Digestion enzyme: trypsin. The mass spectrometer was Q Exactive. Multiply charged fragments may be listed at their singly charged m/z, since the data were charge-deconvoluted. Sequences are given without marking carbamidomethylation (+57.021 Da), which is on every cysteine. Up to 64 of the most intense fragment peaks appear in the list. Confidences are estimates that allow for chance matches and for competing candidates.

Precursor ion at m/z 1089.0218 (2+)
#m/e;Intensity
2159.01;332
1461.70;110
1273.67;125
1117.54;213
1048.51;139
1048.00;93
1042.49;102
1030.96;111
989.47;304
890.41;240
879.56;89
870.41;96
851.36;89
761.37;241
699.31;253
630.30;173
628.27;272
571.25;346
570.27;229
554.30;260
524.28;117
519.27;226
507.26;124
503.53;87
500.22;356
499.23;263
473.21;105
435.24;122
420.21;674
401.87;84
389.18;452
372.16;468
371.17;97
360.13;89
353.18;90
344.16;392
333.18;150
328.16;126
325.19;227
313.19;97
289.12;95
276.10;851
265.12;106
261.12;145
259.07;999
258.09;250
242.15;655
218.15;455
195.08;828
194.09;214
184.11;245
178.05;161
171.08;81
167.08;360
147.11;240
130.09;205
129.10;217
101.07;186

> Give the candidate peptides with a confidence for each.
QM[+15.9949]IQAGACAIQVENQVSDAK (99%)

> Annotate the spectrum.
259.07 [b(2)-NH3+] | 276.10 [b(2)+] | 420.21 [y(4)+] | 242.15 [int IQ] | 372.16 [b(3)-NH3+] | 218.15 [y(2)+] | 389.18 [b(3)+] | 500.22 [b(4)-NH3+] | 571.25 [b(5)-NH3+] | 989.47 [y(9)+] | 628.27 [b(6)-NH3+] | 499.23 [b(4)-H2O+] | 699.31 [b(7)-NH3+] | 258.09 [b(2)-H2O+] | 761.37 [y(7)+] | 147.11 [y(1)+] | 890.41 [y(8)+] | 570.27 [b(5)-H2O+] | 325.19 [b(3)-CH4SO+] | 519.27 [y(5)+] | 129.10 [y(1)-H2O+] | 1117.54 [y(10)+] | 130.09 [y(1)-NH3+] | 101.07 [a(1)+] | 630.30 [y(6)-NH3+] | 333.18 [y(3)+] | 261.12 [int M[+15.9949]I] | 1461.70 [y(13)+] | 473.21 [int CAIQ] | 1042.49 [b(10)-H2O+] | 371.17 [b(3)-H2O+] | 313.19 [int IQA] | 360.13 [int AGAC]

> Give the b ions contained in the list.
b2 and b3.